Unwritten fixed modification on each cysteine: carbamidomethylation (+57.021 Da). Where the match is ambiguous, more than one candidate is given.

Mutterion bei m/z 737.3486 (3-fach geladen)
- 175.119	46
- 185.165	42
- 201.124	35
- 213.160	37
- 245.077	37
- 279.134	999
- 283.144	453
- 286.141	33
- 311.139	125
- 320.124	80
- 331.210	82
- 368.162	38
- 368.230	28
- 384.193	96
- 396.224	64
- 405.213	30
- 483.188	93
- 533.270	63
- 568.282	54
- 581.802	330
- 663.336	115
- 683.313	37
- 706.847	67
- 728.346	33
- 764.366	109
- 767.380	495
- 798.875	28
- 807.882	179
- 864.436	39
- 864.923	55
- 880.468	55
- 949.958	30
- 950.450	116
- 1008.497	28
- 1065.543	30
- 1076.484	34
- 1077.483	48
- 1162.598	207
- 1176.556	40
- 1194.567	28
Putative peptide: YFGDLSN(deam)SYPGQIPHSDGVR
Est. probability: 0.90
PTMs: deamidation on N7
Chemical formula: C98H140N26O33
Intensity explained: 66%
Backbone bonds with an ion: 14 of 19
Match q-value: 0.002
Organism: Pristionchus pacificus
Order taken from the database: Y1-F2, G11-Q12, P14-H15, S16-D17, G18-V19
Annotation:
- 175.119	46 = y1
- 185.165	42 = ?
- 201.124	35 = int. LS
- 213.160	37 = ?
- 245.077	37 = ?
- 279.134	999 = ?
- 283.144	453 = a2
- 286.141	33 = int. GDL
- 311.139	125 = b2
- 320.124	80 = int. FGD
- 331.210	82 = y3
- 368.162	38 = b3
- 368.230	28 = ?
- 384.193	96 = y7²⁺
- 396.224	64 = int. PGQI
- 405.213	30 = ?
- 483.188	93 = b4
- 533.270	63 = y5
- 568.282	54 = ?
- 581.802	330 = y11²⁺
- 663.336	115 = y12²⁺
- 683.313	37 = b6
- 706.847	67 = y13²⁺
- 728.346	33 = ?
- 764.366	109 = y14²⁺
- 767.380	495 = y7
- 798.875	28 = y15-H2O²⁺
- 807.882	179 = y15²⁺
- 864.436	39 = y16²⁺
- 864.923	55 = ?
- 880.468	55 = y8
- 949.958	30 = ?
- 950.450	116 = y18²⁺
- 1008.497	28 = ?
- 1065.543	30 = y10
- 1076.484	34 = ?
- 1077.483	48 = ?
- 1162.598	207 = y11
- 1176.556	40 = ?
- 1194.567	28 = ?

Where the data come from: The study covers Caenorhabditis briggsae and Pristionchus pacificus. Sample details: material: whole animals (gravid adults); genotype: wild type; treatment: IgG control (rabbit IgG); time: adult; extract: immunoprecipitation. The proteins were cleaved with trypsin. MS/MS on Q Exactive Plus, fragmentation by HCD.